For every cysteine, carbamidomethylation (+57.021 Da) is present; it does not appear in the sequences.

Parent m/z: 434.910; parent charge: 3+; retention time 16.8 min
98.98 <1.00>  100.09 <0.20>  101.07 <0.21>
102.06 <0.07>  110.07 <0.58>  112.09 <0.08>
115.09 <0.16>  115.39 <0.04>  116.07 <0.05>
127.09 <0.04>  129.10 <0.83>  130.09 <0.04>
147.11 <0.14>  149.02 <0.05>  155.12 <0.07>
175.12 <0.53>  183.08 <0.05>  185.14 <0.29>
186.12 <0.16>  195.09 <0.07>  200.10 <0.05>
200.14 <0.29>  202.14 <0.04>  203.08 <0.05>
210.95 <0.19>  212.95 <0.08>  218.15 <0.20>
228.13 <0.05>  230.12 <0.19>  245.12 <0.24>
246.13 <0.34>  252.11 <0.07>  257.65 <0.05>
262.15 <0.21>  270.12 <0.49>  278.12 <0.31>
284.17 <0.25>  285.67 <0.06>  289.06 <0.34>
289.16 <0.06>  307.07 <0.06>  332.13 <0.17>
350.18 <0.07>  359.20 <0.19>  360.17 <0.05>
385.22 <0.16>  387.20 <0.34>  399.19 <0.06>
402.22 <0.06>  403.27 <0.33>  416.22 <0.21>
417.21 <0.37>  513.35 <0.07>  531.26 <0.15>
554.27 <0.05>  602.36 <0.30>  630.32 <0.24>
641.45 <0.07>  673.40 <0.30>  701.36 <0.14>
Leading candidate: KAMEAVAAQGKAK, near certain, 99%
Mods: none
Calculated mass: 1301.7126 Da
Precursor neutral mass: 1301.708 Da
Residues the ladder does not order: K1-A2, M3-A5, A8-Q9, G10-K11
Assigned peaks:
y1 +K	147.11
y2 +A	218.15
y4 +GK	403.27
y6 +AQ	602.36
y7 +A	673.40
b2 +KA	200.14
b5 +MEA	531.26
b6 +V	630.32
b7 +A	701.36
y1-H2O	129.10
y1-NH3	130.09
y5-NH3++	257.65
imm(Q)	101.07
imm(E)	102.06

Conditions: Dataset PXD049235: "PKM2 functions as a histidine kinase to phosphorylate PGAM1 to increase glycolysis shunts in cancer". The specimen is from Homo sapiens. Conditions of this sample: strain: A549; material: cells; extract: PGAM1 immunoprecipitate, in-gel digest. The digesting enzyme was trypsin. Precursors were fragmented using HCD; instrument: Q Exactive HF.